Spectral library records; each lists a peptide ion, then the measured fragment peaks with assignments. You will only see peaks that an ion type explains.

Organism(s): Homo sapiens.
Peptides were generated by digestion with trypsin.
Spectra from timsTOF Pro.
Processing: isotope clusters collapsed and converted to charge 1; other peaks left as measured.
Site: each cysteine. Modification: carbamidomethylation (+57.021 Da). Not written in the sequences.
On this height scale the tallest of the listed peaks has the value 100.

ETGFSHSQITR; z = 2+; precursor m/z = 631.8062
(1262.612, 100%) = precursor
(604.335, 20%) = y5
(741.403, 14%) = y6
(828.438, 12%) = y7
(516.763, 12%) = y9++
(1032.528, 10%) = y9
(975.514, 6%) = y8
(1115.573, 5%) = y10-H2O
(517.310, 3%) = y4
(405.715, 2%) = y7-H2O++
(288.117, 2%) = b3
(270.109, 2%) = b3-H2O
How sure: 90%

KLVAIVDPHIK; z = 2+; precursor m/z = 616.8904
(494.308, 100%) = y4
(1232.774, 82%) = precursor
(739.471, 61%) = b7
(991.597, 52%) = y9
(892.527, 49%) = y8
(708.406, 30%) = y6
(821.490, 28%) = y7
(1104.678, 23%) = y10
(609.338, 19%) = y5
(525.371, 12%) = b5
(412.291, 10%) = b4
(397.254, 8%) = y3
(487.293, 8%) = b9++
(624.437, 6%) = b6
(313.259, 5%) = a3
(384.299, 5%) = a4
(323.241, 5%) = b3-H2O
(497.383, 4%) = a5
(394.277, 4%) = b4-H2O
(350.143, 4%) = internal DPH
(721.467, 3%) = b7-H2O
(552.841, 3%) = y10++
(395.267, 3%) = b4-NH3
(836.513, 3%) = b8
How sure: 99%

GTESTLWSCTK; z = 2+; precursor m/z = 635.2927
(495.224, 100%) = y4
(982.470, 84%) = y8
(681.299, 80%) = y5
(794.391, 62%) = y6
(895.440, 47%) = y7
(270.109, 31%) = b3-H2O
(458.187, 22%) = b5-H2O
(408.191, 15%) = y3
(375.151, 14%) = b4
(547.753, 13%) = y9-NH3++
(775.362, 10%) = b7
How sure: 99%

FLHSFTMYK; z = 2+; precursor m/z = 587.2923
(776.361, 100%) = y6
(1173.570, 69%) = precursor
(913.425, 54%) = y7
(1026.509, 36%) = y8
(733.367, 28%) = b6
(398.216, 28%) = b3
(310.174, 24%) = y2
(715.358, 20%) = b6-H2O
(689.334, 18%) = y5
(441.215, 16%) = y3
(336.154, 14%) = internal SFT
(233.163, 11%) = a2
(846.397, 11%) = b7-H2O
(448.210, 9%) = y7-H2O++
(1008.487, 8%) = y8-H2O
(485.253, 8%) = b4
(225.097, 7%) = internal HS
(380.209, 7%) = b3-H2O
(614.304, 6%) = b5-H2O
(542.266, 6%) = y4
(758.365, 4%) = y6-H2O
(895.414, 4%) = y7-H2O
How sure: 99%

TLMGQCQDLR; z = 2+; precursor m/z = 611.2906
(1007.441, 100%) = y8
(876.403, 70%) = y7
(691.318, 51%) = y5
(531.283, 25%) = y4
(495.716, 17%) = y8-NH3++
(403.228, 14%) = y3
(1120.518, 10%) = y9
(288.202, 8%) = y2
(859.377, 7%) = y7-NH3
(602.283, 5%) = precursor-H2O++
(802.350, 4%) = y6-NH3
(317.125, 4%) = internal MGQ
How sure: 99%